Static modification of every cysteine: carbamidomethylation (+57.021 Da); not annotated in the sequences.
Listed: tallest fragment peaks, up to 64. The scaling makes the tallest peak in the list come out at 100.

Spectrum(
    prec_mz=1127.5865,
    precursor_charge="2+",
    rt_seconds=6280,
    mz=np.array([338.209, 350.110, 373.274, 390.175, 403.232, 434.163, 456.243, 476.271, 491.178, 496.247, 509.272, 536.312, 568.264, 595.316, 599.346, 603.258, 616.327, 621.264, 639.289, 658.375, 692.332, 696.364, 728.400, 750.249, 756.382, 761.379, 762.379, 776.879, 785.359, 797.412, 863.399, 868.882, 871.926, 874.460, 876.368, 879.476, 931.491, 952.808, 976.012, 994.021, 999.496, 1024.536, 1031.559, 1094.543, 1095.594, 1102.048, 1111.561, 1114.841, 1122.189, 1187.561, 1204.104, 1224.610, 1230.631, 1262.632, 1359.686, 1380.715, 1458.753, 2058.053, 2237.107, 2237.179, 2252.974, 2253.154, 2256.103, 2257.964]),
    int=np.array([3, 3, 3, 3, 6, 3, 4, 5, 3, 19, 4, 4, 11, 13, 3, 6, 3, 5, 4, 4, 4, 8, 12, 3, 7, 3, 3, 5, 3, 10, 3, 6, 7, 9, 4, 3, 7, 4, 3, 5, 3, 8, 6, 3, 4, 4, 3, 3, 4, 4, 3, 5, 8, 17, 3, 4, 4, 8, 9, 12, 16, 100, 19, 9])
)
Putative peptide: AFLALTEQGVEAGAVTTVSFSR
P(correct): 0.90
Close rivals: none close
Monoisotopic mass: 2253.1641 Da; Precursor mass error: -2.5 ppm; Observed mass: 2253.158 Da; Order not shown by the fragments: A1-A4, L5-Q8, E11-A12, G13-V15, S19-R22
Explained peaks:
496.25 → y4
595.32 → y5
696.36 → y6
797.41 → y7
1024.54 → y10
1224.61 → y12
1380.72 → y14
403.23 → b4
874.46 → b8
931.49 → b9
1230.63 → b12
599.35 → b6-H2O
728.40 → b7-H2O

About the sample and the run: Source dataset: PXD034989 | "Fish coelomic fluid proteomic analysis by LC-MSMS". Digestion protease: trypsin. What were the spectra measured on? timsTOF Pro.